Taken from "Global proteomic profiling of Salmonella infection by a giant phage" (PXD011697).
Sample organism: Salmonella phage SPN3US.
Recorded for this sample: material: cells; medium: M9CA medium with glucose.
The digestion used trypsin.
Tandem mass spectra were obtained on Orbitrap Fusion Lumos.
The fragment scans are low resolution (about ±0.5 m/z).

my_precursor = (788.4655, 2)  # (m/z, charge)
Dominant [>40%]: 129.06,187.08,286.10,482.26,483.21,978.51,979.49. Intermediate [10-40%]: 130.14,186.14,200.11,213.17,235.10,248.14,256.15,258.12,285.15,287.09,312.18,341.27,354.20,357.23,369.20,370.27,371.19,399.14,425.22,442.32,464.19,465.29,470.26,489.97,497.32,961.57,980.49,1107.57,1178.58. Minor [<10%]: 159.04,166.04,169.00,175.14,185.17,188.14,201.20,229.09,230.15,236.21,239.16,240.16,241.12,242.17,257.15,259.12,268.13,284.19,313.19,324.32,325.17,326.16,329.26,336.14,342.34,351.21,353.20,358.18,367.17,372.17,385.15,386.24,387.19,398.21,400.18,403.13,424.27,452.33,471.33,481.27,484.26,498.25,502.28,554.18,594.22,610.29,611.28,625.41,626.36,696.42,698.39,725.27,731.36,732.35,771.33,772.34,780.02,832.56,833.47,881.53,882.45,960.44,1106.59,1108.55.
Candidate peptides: {"GQ[Deamidated]VLAKPGTIKPHTK": "90%"}
Mods: deamidation on Q2
Chemical formula: C71H122N20O20
Calculated monoisotopic mass: 1574.9144 Da
Error: +1.3 ppm
Intensity explained: 40%
Bond coverage: 10 of 14
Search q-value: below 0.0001
Peak annotations: 129.06 -> y1-H2O, 159.04 -> a2, 169.00 -> b2-H2O, 187.08 -> b2, 248.14 -> y2, 258.12 -> a3, 268.13 -> b3-H2O, 286.10 -> b3, 367.17 -> y3-H2O, 371.19 -> a4, 385.15 -> y3, 399.14 -> b4, 442.32 -> a5, 452.33 -> b5-H2O, 464.19 -> y4-H2O, 470.26 -> b5, 482.26 -> y4, 489.97 -> y9^2, 610.29 -> y5, 881.53 -> y8, 961.57 -> y9-NH3, 978.51 -> y9, 1106.59 -> y10